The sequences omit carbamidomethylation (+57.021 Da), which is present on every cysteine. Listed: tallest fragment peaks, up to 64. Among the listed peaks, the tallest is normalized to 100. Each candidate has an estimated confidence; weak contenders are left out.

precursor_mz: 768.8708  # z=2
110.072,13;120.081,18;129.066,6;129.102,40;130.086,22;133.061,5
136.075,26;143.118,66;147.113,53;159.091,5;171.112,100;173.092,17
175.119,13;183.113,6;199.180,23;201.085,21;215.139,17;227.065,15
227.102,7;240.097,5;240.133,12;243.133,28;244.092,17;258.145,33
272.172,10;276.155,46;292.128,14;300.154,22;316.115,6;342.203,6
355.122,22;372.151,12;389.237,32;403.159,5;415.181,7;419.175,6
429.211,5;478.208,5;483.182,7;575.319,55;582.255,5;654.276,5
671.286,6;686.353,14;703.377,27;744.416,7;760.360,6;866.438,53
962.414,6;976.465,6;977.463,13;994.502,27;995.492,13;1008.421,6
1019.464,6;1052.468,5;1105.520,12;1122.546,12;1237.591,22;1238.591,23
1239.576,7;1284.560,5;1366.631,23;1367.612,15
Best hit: VAEDQQYQWLEK, probability 0.99
Modified residues: none | Precursor error: +0.9 ppm | Matched intensity: 78% | Bonds covered: 10 of 11 | Organism: Homo sapiens | Residues the ladder does not order: V1-A2
Peak annotations: [(129.10, "y1-H2O"), (130.09, "y1-NH3"), (136.08, "imm(Y)"), (143.12, "a2"), (147.11, "y1"), (159.09, "imm(W)"), (171.11, "b2"), (173.09, "int(AE-CO)"), (201.09, "int(AE)"), (215.14, "int(LE-CO)"), (243.13, "int(LE)"), (244.09, "int(DQ)"), (258.15, "y2-H2O"), (276.16, "y2"), (292.13, "int(QY)"), (300.15, "b3"), (316.12, "int(AED)"), (372.15, "int(DQQ)"), (389.24, "y3"), (415.18, "b4"), (429.21, "int(WLE)"), (478.21, "int(YQW)"), (575.32, "y4"), (654.28, "b6-NH3"), (671.29, "b6"), (686.35, "y5-NH3"), (703.38, "y5"), (760.36, "precursor-NH3(2+)"), (866.44, "y6"), (962.41, "b8"), (977.46, "y7-NH3"), (994.50, "y7"), (1105.52, "y8-NH3"), (1122.55, "y8"), (1237.59, "y9"), (1238.59, "y9 13C"), (1366.63, "y10")]

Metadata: This sample is of Homo sapiens origin. Recorded for this sample: strain: K562; treatment: none (nuclear proteome); extract: nuclear extract, FASP digest; method: label-free, SAX fractionation; fraction: SAX pH 3. Dissociation method: HCD.